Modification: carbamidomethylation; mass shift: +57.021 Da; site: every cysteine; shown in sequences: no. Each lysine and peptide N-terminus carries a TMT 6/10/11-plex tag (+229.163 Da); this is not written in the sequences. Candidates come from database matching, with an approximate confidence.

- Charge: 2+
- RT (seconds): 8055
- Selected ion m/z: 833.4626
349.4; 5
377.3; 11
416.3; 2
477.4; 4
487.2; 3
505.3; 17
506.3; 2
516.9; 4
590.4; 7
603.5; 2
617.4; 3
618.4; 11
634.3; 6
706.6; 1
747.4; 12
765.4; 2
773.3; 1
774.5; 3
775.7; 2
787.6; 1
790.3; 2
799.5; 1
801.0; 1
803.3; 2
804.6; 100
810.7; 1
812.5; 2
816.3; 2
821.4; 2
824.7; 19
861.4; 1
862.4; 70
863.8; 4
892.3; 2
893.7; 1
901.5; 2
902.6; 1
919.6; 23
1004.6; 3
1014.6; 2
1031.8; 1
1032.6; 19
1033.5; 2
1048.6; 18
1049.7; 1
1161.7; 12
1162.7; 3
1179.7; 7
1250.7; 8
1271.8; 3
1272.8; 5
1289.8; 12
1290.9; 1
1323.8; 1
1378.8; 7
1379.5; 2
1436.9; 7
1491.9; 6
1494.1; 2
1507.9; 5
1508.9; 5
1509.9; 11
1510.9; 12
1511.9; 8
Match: FQIEDGIFAQIR, near certain
Modified residues: only the fixed ones | Mass error: +1.1 ppm | Bond coverage: 10 of 11 | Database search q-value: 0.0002 | Taxon: Paratrimastix pyriformis | Neutral mass: 1664.911 Da | Order not fixed by the main ion series: G6-I7
Peak labels: {"y7": 804.6, "b5": 862.4, "y8": 919.6, "b7": 1032.6, "parent-H2O 2+": 824.7, "y9": 1048.6, "b2": 505.3, "b4 or y6": 747.4, "y11": 1289.8, "y10": 1161.7, "b3": 618.4, "b1": 377.3, "b9": 1250.7, "b8": 1179.7, "b10": 1378.8, "a3": 590.4, "b11": 1491.9, "y5": 634.3, "a1": 349.4, "y11-NH3": 1272.8, "a2": 477.4, "a7": 1004.6, "y5-NH3": 617.4, "y11-H2O": 1271.8, "b7-H2O": 1014.6, "y3": 416.3, "b2 iso1": 506.3, "b7 iso1": 1033.5, "y11 iso1": 1290.9, "y9 iso1": 1049.7}

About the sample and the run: The sample was taken from Paratrimastix pyriformis. Conditions of this sample: material: cells; tmt channels: differential centrifugation subcellular fractions (LOPIT). The sample was digested using trypsin. Instrument = Orbitrap Fusion; fragmentation = CID. Fragment m/z values are accurate only to about 0.5.